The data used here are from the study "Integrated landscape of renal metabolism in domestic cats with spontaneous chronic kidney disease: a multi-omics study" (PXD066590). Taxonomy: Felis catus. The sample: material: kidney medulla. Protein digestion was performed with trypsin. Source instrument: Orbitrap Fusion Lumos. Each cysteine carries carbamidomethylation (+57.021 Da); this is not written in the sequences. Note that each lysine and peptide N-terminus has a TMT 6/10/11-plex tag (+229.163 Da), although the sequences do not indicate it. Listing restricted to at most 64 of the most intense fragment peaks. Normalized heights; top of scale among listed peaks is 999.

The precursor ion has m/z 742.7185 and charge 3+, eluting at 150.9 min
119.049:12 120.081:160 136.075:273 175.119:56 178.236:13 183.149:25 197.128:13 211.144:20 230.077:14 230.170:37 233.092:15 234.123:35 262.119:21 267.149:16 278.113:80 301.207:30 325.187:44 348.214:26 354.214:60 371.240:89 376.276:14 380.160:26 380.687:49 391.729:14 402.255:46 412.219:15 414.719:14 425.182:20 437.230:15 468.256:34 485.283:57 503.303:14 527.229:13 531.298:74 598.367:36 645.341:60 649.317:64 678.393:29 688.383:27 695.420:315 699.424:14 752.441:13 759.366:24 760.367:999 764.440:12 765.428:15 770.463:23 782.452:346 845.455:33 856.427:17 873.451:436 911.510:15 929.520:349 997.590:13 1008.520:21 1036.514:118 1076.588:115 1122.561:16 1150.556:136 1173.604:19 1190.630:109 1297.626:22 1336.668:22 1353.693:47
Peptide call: ATENDIYNFFSPLNPVR - 0.99
PTMs: only the fixed ones | Elemental formula: C99[13C]4H153N24[15N]O30 | Mass error: +0.8 ppm | Intensity explained: 93% | Stretches of unproven order: P15-V16
Peak annotations:
y1 +R: 175.119
y3 +PV: 371.240
y4 +N: 485.283
y5 +L: 598.367
y6 +P: 695.420
y6^2+: 348.214
y7 +S: 782.452
y7^2+: 391.729
y8 +F: 929.520
y9 +F: 1076.588
y10 +N: 1190.630
y11 +Y: 1353.693
b1 +A: 301.207
b2 +T: 402.255
b3 +E: 531.298
b4 +N: 645.341
b5 +D: 760.367
b6 +I: 873.451
b7 +Y: 1036.514
b8 +N: 1150.556
b9 +F: 1297.626
y3-NH3: 354.214
y4-NH3: 468.256
y6-NH3: 678.393
y7-H2O: 764.440
y7-NH3: 765.428
y8-H2O: 911.510
y10-NH3: 1173.604
y11-NH3: 1336.668
b6-NH3: 856.427
a3: 503.303
a6: 845.455
a7: 1008.520
a8: 1122.561
internal PL-CO: 183.149
internal PV: 197.128
internal PL: 211.144
internal ND: 230.077
internal NF-CO: 234.123
internal NF: 262.119
internal YN: 278.113
internal PLN: 325.187
internal SPLN: 412.219
internal YNF: 425.182
Imm-F: 120.081
Imm-Y: 136.075
whole tag: 230.170